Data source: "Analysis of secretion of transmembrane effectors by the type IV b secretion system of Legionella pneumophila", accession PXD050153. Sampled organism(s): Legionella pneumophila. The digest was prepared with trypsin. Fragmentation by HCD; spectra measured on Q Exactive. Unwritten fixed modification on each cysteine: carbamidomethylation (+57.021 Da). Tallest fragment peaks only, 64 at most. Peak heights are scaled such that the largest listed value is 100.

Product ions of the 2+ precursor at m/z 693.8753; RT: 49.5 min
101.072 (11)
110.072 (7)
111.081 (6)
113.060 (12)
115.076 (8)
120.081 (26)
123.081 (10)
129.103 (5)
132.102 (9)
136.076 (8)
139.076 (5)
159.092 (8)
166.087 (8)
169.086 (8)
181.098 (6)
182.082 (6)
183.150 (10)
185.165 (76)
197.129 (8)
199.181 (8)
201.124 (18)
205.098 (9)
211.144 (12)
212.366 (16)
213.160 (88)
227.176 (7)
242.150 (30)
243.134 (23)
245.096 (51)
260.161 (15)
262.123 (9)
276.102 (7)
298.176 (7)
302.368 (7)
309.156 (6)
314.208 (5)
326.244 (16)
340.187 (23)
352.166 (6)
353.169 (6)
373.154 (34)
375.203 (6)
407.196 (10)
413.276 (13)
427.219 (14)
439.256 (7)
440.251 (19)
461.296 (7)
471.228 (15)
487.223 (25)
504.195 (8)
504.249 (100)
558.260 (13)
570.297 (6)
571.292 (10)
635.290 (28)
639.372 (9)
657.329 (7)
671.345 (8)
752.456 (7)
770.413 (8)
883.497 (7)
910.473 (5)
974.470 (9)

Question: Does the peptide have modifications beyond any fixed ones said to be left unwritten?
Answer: Yes. Modification entry: oxidation on M10.

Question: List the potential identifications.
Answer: VIISPLEMPM(+15.99)QL
Match probability: 99%

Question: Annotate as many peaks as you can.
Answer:
132.102	y1+
260.161	y2+
407.196	y3+
504.249	y4+
635.290	y5+
974.470	y8+
213.160	b2+
326.244	b3+
413.276	b4+
752.456	b7+
883.497	b8+
242.150	y2-H2O+
243.134	y2-NH3+
440.251	y4-CH4SO+
487.223	y4-NH3+
571.292	y5-CH4SO+
910.473	y8-CH4SO+
185.165	a2+
183.150	internal PL-CO
199.181	internal II-CO
201.124	internal IS
211.144	internal PL
227.176	internal II
245.096	internal PM(+15.99)
276.102	internal M(+15.99)Q
298.176	internal ISP
314.208	internal IIS
340.187	internal PLE
373.154	internal PM(+15.99)Q
427.219	internal SPLE
471.228	internal PLEM
504.195	internal MPM(+15.99)Q
101.072	imm. Q

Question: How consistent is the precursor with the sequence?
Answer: The theoretical m/z is 693.8722, which gives an error of +4.5 ppm.

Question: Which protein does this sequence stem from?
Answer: NADH-quinone oxidoreductase (JBJ86_04390, A0AAN5PEI8), residues 420 to 431 (other genes whose proteins hold it: 3).

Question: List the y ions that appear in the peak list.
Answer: y1, y2, y3, y4, y5 and y8.